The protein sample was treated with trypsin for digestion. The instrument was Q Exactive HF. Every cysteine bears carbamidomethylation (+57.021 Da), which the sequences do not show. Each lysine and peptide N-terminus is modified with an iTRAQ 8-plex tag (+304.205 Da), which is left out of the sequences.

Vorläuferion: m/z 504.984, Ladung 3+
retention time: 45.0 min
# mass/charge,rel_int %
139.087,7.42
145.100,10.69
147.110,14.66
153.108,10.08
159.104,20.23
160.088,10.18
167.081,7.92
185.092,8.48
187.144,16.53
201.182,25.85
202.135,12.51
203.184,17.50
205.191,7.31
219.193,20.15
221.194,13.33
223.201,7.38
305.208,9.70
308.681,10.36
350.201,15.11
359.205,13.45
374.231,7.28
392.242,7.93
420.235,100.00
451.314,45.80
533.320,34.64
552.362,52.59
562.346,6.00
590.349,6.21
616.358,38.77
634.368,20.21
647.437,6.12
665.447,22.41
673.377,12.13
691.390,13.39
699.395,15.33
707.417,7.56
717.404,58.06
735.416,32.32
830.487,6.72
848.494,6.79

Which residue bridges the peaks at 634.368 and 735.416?
Delta = 101.048; match: threonine (T) (residue mass 101.048).

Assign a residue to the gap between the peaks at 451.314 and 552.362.
Taking the difference yields 101.048, in agreement with threonine (T), residue mass 101.048.

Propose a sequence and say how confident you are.
DLTTILTK
How sure: 99%
Not ruled out: nothing close

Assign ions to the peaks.
305.208 [intact tag]; 392.242 [a1]; 420.235 [b1]; 451.314 [y1]; 533.320 [b2]; 552.362 [y2]; 616.358 [b3-H2O]; 634.368 [b3]; 647.437 [y3-H2O]; 665.447 [y3]; 707.417 [a4]; 717.404 [b4-H2O]; 735.416 [b4]; 830.487 [b5-H2O]; 848.494 [b5]

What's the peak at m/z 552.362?
What appears at m/z 552.362 is y2, namely the last 2 residues (TK), charge 1+.

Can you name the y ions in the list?
y1, y2 and y3.

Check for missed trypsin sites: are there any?
Missed cleavages: none.